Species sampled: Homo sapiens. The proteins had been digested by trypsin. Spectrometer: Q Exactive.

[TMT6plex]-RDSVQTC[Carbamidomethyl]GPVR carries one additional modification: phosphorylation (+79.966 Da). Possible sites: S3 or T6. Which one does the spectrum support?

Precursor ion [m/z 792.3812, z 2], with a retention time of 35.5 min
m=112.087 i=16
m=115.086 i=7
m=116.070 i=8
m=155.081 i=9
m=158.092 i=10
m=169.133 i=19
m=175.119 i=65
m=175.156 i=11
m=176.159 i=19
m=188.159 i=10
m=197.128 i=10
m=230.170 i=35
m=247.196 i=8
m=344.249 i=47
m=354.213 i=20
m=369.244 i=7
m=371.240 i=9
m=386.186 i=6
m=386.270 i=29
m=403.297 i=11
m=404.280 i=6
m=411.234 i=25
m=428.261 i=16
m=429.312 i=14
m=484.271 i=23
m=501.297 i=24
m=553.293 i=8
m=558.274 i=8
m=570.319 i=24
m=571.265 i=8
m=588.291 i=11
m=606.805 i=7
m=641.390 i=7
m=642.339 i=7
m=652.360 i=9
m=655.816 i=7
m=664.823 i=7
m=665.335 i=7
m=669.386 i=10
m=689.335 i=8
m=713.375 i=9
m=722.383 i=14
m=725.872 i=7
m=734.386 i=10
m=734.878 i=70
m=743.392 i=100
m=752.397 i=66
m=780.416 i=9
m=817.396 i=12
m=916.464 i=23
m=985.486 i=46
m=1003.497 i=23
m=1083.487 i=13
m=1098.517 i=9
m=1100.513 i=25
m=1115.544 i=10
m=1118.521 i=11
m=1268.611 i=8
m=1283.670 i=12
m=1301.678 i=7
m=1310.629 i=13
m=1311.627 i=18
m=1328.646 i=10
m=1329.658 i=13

[TMT6plex]-RDS[Phospho]VQTC[Carbamidomethyl]GPVR, with S3 as the site. Agreement with y6+ at 689.335, y7+ at 817.396 and y8+ at 916.464 is found for S3 but not for T6.

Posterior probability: 0.99
Labelled peaks: y1+ (175.12) | y3+ (371.24) | y4+ (428.26) | y5+ (588.29) | y6+ (689.34) | y7+ (817.40) | y8+ (916.46) | b1+ (386.27) | b2+ (501.30) | y1-NH3+ (158.09) | y3-NH3+ (354.21) | y4-NH3+ (411.23) | y5-NH3+ (571.27) | y9-H3PO4+ (985.49) | y10-H3PO4+ (1100.51) | b2-NH3+ (484.27) | b3-H3PO4+ (570.32) | b4-H3PO4+ (669.39) | b8-H3PO4+ (1115.54) | b8-H3PO4++ (558.27) | b9-H3PO4++ (606.81) | prec-H3PO4++ (743.39) | int GP (155.08) | int PV-CO (169.13) | int PV (197.13) | imm(R-NH3) (112.09) | tag ion (230.17)